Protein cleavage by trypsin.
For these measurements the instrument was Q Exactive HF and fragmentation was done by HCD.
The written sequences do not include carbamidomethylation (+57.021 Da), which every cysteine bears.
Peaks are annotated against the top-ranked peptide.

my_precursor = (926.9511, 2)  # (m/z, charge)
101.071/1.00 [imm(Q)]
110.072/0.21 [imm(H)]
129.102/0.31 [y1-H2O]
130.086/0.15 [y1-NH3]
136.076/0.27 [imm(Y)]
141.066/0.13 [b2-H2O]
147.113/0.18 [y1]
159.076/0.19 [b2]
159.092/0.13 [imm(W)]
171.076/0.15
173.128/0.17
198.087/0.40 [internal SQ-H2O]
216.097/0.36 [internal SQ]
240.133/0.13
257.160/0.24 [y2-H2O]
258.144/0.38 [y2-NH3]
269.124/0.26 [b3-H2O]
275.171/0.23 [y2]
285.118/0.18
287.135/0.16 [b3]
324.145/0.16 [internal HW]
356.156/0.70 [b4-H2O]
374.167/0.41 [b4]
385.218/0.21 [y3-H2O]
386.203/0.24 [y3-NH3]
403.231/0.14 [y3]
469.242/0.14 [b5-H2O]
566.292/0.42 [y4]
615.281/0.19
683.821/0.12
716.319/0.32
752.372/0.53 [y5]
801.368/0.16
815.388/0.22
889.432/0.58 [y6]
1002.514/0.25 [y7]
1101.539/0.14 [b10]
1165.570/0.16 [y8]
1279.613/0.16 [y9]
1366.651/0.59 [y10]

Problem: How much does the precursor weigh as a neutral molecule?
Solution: The expression (m/z − 1.00728) × 2 evaluates to 1851.888 Da.

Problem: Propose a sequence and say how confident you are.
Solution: ASQSISNYLHWYQQK
Estimated confidence: 99%

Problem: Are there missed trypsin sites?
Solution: The peptide contains none.

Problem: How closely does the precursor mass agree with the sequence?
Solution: Calc. m/z 926.9525, error -1.5 ppm.

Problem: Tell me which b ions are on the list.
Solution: b2, b3, b4 and b10.